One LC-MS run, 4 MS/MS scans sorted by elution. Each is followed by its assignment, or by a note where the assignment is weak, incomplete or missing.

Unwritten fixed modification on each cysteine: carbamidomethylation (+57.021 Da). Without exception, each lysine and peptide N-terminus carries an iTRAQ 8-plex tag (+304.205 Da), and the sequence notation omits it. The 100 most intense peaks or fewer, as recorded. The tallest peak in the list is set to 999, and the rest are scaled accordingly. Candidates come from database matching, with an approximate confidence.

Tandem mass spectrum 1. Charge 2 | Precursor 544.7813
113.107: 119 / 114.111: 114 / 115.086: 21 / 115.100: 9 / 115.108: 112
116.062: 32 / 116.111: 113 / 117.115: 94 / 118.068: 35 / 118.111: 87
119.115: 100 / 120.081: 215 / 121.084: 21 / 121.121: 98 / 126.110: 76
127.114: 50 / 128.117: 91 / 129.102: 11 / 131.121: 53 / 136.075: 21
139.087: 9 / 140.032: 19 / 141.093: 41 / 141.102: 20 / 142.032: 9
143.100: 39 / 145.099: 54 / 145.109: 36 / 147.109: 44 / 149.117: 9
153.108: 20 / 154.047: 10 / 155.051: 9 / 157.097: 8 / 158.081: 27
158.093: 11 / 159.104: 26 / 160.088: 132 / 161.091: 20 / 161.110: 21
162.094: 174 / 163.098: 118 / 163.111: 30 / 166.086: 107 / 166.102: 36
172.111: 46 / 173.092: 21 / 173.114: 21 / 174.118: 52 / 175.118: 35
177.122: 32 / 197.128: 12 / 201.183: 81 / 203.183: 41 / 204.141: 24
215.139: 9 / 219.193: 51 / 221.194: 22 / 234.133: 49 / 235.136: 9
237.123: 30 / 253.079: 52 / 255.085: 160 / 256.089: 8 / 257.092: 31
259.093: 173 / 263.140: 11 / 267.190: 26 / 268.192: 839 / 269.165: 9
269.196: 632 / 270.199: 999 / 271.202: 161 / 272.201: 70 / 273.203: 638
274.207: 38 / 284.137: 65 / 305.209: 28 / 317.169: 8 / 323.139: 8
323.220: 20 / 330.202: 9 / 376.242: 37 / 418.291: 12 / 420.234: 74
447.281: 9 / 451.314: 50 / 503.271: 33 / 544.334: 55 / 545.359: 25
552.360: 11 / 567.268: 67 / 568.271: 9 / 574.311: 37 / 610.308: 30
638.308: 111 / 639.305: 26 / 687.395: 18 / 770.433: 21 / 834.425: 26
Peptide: DM(+15.99)ALTAF
Reliability: 0.50
Lower-ranked matches: none in contention
Observed mass: 1087.548 Da
Assignments:
113.11	reporter ion
114.11	reporter ion
116.11	reporter ion
115.11	reporter ion
638.31	b_3+
166.09	y_1+
119.12	reporter ion
121.12	reporter ion
117.12	reporter ion
118.11	reporter ion
420.23	b_1+
567.27	b_2+
574.31	b_3-CH4SO+
503.27	b_2-CH4SO+
610.31	a_3+
237.12	y_2+
305.21	cleaved tag
639.31	b_3+ M+1
834.43	b_5-H2O+
687.40	b_4-CH4SO+
568.27	b_2+ M+1

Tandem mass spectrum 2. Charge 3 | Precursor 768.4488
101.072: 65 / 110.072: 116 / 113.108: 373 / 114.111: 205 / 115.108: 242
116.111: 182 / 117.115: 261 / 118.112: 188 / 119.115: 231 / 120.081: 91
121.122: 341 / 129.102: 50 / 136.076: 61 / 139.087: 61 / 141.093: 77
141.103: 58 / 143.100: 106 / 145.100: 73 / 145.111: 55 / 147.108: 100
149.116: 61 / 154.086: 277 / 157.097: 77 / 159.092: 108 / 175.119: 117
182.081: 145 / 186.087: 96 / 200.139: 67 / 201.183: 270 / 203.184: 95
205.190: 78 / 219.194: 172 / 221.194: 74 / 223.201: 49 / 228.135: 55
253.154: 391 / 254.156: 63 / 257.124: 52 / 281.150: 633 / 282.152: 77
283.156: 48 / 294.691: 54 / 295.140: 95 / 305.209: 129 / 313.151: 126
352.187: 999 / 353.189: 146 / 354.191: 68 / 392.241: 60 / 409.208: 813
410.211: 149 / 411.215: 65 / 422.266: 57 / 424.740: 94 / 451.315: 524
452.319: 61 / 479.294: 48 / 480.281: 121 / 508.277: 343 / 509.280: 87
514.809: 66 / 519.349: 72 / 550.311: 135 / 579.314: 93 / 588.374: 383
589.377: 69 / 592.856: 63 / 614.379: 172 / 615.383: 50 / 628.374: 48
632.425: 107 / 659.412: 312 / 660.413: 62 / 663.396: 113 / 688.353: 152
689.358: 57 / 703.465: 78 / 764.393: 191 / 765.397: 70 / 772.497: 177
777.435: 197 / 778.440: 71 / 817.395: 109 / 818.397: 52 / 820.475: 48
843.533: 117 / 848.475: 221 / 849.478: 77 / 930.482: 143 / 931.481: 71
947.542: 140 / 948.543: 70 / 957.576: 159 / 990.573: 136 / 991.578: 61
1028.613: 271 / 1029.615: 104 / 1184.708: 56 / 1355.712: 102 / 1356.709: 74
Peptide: TILATGELGTLTNVYK with an M+1 precursor
Reliability: 0.90
Lower-ranked matches: none in contention
Theoretical neutral mass: 2301.3405 Da; Protein: Deoxyribose-phosphate aldolase (DERA, Q9Y315); Observed mass: 2302.325 Da (M+1 peak)
Assignments:
451.32	y_1+
113.11	reporter ion
121.12	reporter ion
117.12	reporter ion
115.11	reporter ion
119.12	reporter ion
114.11	reporter ion
118.11	reporter ion
116.11	reporter ion
614.38	y_2+
990.57	b_7+
305.21	cleaved tag
843.53	b_6-H2O+
632.43	b_3+
703.47	b_4+
519.35	b_2+
991.58	b_7+ M+1
136.08	Y immonium
452.32	y_1+ M+1
615.38	y_2+ M+1

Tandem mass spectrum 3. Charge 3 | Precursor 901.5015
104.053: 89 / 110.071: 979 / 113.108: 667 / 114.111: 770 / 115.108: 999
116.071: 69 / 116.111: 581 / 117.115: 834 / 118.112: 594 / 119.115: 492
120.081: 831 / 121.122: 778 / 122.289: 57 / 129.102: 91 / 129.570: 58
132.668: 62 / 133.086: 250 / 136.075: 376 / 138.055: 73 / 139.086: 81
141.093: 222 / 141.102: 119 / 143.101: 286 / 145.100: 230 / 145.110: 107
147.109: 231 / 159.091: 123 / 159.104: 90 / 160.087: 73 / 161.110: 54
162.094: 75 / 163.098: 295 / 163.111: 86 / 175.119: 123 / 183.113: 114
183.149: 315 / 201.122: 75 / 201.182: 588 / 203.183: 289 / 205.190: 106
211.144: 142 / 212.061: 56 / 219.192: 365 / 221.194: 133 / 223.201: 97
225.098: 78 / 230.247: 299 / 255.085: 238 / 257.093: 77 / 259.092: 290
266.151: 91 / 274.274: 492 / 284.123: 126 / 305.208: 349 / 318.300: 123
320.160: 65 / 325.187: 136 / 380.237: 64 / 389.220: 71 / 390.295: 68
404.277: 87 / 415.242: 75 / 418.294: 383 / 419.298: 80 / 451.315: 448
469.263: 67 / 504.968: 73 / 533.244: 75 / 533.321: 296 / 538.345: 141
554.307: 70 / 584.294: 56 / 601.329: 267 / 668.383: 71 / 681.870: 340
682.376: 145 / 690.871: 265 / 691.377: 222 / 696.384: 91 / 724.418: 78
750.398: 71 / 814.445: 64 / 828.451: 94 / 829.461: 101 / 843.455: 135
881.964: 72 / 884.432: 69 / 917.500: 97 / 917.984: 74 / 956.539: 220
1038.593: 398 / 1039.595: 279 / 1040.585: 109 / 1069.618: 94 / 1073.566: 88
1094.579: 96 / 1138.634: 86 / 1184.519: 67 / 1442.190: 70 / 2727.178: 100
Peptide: LDYFLLSHSLLPALCDSK with an M+2 precursor
Reliability: 0.99
Lower-ranked matches: none in contention
Theoretical neutral mass: 2699.4818 Da; Protein: DNA repair nuclease/redox regulator APEX1 (APEX1, P27695); Observed mass: 2701.483 Da (M+2 peak)
Assignments:
115.11	reporter ion
110.07	H immonium
117.12	reporter ion
121.12	reporter ion
114.11	reporter ion
113.11	reporter ion
118.11	reporter ion
116.11	reporter ion
119.12	reporter ion
451.32	y_1+
418.29	b_1+
136.08	Y immonium
681.87	b_9-H2O++
533.32	b_2+
690.87	b_9++
691.38	b_9++ M+1
956.54	b_5+
682.38	b_9-H2O++ M+1
538.35	y_2+
843.46	b_4+
1094.58	y_7+
1069.62	b_6+
696.38	b_3+
1138.63	b_7-H2O+
419.30	b_1+ M+1
668.38	a_3+
390.30	a_1+

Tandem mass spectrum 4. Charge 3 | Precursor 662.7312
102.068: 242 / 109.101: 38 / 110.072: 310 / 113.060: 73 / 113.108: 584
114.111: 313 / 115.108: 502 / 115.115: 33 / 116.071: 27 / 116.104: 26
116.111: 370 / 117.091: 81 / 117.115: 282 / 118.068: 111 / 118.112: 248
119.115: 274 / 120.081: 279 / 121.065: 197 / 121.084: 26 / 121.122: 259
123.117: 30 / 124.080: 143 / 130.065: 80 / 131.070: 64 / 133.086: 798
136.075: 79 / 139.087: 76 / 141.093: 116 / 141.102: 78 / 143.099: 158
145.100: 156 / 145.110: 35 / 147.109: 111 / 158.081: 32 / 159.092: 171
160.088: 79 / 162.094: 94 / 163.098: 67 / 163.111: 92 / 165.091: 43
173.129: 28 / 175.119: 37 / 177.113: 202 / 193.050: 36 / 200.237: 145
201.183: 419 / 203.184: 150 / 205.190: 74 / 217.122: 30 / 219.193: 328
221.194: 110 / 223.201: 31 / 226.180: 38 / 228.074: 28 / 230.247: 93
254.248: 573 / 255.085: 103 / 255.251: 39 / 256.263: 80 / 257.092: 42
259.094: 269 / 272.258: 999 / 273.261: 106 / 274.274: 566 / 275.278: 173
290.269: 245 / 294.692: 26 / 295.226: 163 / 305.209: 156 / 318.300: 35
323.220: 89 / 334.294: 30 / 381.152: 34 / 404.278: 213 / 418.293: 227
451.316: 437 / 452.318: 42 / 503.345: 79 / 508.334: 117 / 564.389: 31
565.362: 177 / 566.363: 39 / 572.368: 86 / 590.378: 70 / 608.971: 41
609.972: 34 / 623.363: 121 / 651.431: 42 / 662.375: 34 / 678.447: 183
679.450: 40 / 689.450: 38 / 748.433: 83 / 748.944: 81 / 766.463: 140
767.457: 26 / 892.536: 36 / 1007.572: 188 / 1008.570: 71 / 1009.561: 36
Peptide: LFLVDDLVDSLK with an M+1 precursor
Reliability: 0.90
Lower-ranked matches: none in contention
Theoretical neutral mass: 1984.1706 Da; Protein: Reticulon-4 (RTN4, Q9NQC3); Observed mass: 1985.172 Da (M+1 peak)
Assignments:
113.11	reporter ion
115.11	reporter ion
451.32	y_1+
116.11	reporter ion
114.11	reporter ion
117.12	reporter ion
119.12	reporter ion
121.12	reporter ion
118.11	reporter ion
418.29	b_1+
1007.57	b_6+
678.45	b_3+
565.36	b_2+
305.21	cleaved tag
766.46	y_4+
748.43	y_4-H2O+
1008.57	b_6+ M+1
452.32	y_1+ M+1
651.43	y_3+
679.45	b_3+ M+1
566.36	b_2+ M+1
892.54	b_5+
115.12	reporter ion
564.39	y_2+
116.10	reporter ion

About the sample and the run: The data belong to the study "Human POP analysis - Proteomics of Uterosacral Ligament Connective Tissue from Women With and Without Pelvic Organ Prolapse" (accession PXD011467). Sampled organism(s): Homo sapiens. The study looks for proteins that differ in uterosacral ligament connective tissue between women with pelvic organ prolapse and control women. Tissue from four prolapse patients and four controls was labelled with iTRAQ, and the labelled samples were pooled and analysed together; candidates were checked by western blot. Recorded for this sample: material: uterosacral ligament connective tissue. Proteolytic enzyme: trypsin. Which instrument? Q Exactive.